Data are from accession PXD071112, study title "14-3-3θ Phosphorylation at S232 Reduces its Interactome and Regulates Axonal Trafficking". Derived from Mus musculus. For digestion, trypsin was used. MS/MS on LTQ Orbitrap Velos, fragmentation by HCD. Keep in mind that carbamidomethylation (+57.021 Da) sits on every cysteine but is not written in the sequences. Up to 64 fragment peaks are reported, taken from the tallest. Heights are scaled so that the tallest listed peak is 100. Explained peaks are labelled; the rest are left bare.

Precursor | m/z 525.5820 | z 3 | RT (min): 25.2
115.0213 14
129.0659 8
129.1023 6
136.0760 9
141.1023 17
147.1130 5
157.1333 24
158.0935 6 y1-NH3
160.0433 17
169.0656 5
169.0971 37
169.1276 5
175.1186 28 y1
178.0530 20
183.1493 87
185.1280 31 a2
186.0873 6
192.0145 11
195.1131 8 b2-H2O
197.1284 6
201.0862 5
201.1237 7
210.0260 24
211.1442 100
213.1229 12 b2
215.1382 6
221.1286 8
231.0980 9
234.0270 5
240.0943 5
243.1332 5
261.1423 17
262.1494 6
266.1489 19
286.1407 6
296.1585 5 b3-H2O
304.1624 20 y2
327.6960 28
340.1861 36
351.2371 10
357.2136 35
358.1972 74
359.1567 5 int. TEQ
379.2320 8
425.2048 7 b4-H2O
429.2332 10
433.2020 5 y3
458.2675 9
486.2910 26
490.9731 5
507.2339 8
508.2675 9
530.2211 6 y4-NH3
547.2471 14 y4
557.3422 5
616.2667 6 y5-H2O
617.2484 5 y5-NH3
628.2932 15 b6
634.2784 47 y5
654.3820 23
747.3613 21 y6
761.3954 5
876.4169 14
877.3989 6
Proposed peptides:
* [+42.0106]-AVTEQGAELSNEER - strong
Elemental formula: C63H103N19O28; Matched intensity: 23%; Cleavages seen: 8 of 13; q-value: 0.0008; Measured neutral mass: 1573.724 Da; Residues whose order the peaks leave open: A1-V2, T3-G6, A7-E8